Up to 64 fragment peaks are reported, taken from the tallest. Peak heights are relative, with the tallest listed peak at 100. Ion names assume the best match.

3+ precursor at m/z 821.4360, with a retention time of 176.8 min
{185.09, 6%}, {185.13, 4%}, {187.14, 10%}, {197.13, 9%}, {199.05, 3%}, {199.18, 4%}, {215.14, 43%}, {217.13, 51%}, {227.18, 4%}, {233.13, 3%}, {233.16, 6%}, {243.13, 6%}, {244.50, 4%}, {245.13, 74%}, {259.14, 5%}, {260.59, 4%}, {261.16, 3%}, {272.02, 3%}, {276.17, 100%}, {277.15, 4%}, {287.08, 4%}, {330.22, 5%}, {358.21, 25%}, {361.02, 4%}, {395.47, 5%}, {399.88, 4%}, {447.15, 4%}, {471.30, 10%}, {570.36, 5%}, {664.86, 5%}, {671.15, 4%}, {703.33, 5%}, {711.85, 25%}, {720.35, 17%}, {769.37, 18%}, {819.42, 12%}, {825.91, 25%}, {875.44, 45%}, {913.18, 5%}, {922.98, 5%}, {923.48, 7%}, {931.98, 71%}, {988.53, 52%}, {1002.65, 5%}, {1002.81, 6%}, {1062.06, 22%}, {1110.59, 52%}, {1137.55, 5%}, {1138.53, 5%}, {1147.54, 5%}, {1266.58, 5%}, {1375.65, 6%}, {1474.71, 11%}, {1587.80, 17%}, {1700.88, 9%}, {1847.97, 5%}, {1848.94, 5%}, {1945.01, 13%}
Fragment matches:
199.18: int(II-CO)
215.14: a(2)
217.13: int(PF-CO)
227.18: int(II)
233.16: int(FI-CO)
243.13: b(2)
245.13: int(PF)
259.14: y(2)-NH3
261.16: int(FI)
276.17: y(2)
358.21: int(IPF)
471.30: int(IPFI)
570.36: int(PFIIV)
711.85: y(12)^2
720.35: y(6)
769.37: y(13)^2
819.42: y(7)
825.91: y(14)^2
875.44: y(15)^2
922.98: y(16)-H2O^2
923.48: y(16)-NH3^2
931.98: y(16)^2
988.53: y(17)^2
1062.06: y(18)^2
1110.59: y(19)^2
1137.55: y(10)
1266.58: y(11)
Leading candidate: EIPFIIVIDREGNFVSLEDTR, secure, 98%
Mods: none | Elemental formula: C111H176N28O35 | Precursor error: +0.4 ppm | Backbone bonds with an ion: 13 of 20 | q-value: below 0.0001 | From protein: CRISPR-associated protein, CT1133 family (CT1133, Q8KDC1) | Species: Chlorobaculum tepidum | Order not fixed by the main ion series: E1-I2, G12-F14, S16-D19, T20-R21

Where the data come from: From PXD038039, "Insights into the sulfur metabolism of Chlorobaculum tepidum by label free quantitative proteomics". The sample was sourced from Chlorobaculum tepidum TLS. The sample: material: whole cell lysate; time: 40 hours post incubation. Enzyme used for proteolysis: trypsin. How were the ions fragmented? By HCD.